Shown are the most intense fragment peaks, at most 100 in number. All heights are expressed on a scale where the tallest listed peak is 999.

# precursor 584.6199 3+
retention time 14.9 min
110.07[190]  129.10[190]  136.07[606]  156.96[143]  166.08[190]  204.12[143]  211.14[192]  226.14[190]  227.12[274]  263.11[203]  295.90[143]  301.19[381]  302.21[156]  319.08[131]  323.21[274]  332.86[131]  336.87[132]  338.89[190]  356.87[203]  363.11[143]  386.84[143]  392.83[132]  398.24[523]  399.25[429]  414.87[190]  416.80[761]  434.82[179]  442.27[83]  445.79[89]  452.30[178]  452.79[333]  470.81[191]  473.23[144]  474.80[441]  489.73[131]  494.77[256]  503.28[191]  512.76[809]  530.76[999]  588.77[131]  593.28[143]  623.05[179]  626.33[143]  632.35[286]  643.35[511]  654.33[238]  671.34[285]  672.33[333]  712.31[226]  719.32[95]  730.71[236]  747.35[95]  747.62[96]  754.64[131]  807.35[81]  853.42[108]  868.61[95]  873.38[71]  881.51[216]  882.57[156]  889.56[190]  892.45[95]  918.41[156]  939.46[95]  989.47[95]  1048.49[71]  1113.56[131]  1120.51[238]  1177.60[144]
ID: IREANSYGNDPHPPKG [high, 90%]
Calculated monoisotopic mass: 1750.8387 Da
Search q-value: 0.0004
Source protein: DUF2188 domain-containing protein (Cgl1806, Q8NPK6)
Protein positions: 59-74
Protein's organism: Corynebacterium glutamicum
Stretches of unproven order: I1-S6, Y7-D10, P11-H12, P14-G16
Marked peaks:
m/z 110.07: imm(H)
m/z 136.07: imm(Y)
m/z 227.12: b(4)-NH3^2
m/z 301.19: y(3)
m/z 398.24: y(4)
m/z 632.35: y(6)
m/z 654.33: b(6)-NH3
m/z 671.34: b(6)
m/z 1120.51: b(10)

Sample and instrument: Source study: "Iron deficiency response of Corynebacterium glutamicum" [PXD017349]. Taxonomy: Corynebacterium glutamicum ATCC 13032. The sample: strain: ATCC 13032; genotype: wild type; material: cells; medium: glucose minimal medium; time: late exponential phase; treatment: regular iron; dose: 36 µM iron. Digested with trypsin. The instrument in this experiment was TripleTOF 6600.